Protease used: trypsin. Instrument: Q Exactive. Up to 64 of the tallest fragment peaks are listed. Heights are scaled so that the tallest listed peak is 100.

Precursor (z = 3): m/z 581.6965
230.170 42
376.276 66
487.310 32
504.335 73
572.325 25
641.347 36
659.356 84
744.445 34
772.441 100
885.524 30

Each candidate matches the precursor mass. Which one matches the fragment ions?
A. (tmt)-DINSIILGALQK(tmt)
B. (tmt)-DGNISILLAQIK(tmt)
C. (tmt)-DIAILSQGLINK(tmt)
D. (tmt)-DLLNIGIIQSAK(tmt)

Answer: A, (tmt)-DINSIILGALQK(tmt).

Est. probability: 99%
Labelled peaks:
b5: 772.441
b4: 659.356
y2: 504.335
y1: 376.276
cleaved tag: 230.170
b4-18: 641.347
a5: 744.445
y2-17: 487.310
b6: 885.524
b3: 572.325